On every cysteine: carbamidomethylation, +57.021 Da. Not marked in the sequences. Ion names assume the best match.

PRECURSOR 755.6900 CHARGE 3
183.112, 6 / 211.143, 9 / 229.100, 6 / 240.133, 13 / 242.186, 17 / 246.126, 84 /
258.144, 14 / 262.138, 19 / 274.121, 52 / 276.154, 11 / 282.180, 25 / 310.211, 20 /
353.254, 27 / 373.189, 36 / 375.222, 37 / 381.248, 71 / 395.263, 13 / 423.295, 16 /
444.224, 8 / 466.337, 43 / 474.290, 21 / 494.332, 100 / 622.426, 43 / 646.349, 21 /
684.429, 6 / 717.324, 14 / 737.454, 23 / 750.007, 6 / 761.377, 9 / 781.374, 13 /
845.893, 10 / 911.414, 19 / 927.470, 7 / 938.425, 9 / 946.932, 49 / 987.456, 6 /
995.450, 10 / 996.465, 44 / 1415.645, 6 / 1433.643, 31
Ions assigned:
y2 +EK	276.15
y5 +VRD	646.35
y6 +D	761.38
y13	1433.64
y13(2+)	717.32
y14(2+) +K	781.37
y15(2+) +E	845.89
y16(2+) +M	911.41
y17(2+) +A	946.93
y18(2+) +V	996.47
b2 +CL	274.12
b3 +V	373.19
b4 +A	444.22
b18(2+)	995.45
y2-18	258.14
y13-18	1415.65
y17-17(2+)	938.43
y18-18(2+)	987.46
a2	246.13
prec-17(3+)	750.01
Putative IDs: {"CLVAMEKPASTNSDDVRDEK": "fairly high"}
Elemental formula: C91H153N27O36S2
Monoisotopic mass: 2264.0413 Da
Observed mass: 2264.048 Da
Order taken from the database: C1-L2, P8-D14, V16-D18, E19-K20

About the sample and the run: Sample: Homo sapiens. The sample: material: glioblastoma cell line cells. Fragmentation was done with HCD.